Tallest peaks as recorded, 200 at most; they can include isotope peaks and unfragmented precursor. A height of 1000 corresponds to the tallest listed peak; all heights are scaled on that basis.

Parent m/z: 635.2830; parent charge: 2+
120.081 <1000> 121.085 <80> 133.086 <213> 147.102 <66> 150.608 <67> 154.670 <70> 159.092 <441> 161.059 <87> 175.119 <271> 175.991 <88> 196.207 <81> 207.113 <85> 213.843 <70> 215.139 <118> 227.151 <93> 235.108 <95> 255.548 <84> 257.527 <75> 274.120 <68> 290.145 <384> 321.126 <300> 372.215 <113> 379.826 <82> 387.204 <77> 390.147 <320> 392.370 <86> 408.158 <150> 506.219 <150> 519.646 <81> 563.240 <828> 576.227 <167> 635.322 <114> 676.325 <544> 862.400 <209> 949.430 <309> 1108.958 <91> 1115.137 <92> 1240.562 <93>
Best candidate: (+42.01)-MFSWLGTDDR
Match confidence: 99%
Next best: none found
Chemical formula: C56H80N14O18S; Calculated mass: 1268.5496 Da; Error: +1.5 ppm; Matched intensity: 75%; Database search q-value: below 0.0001; Protein match: EH domain-containing protein 3 (EHD3, Q9NZN3); Residues: 1-10; Order not shown by the fragments: M1-F2, T7-D8
Peak assignments: y1 at 175.119, y2 at 290.145, y4 at 506.219, y5 at 563.240, y6 at 676.325, y7 at 862.400, y8 at 949.430, b2 at 321.126, b3 at 408.158, b3-H2O at 390.147, b4-H2O at 576.227, FS-CO internal at 207.113, FS internal at 235.108, SW internal at 274.120, SWL internal at 387.204, Imm-F at 120.081, Imm-W at 159.092, Imm-F M+1 at 121.085

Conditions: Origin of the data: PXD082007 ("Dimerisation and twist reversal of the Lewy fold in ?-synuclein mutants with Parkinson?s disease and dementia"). Species sampled: Homo sapiens. The sample: material: brain; extract: sarkosyl-insoluble fraction; clinical group: Parkinson's disease; method: label-free LC-MS/MS, Q Exactive Plus. Enzyme used for proteolysis: trypsin. MS/MS fragmentation: HCD.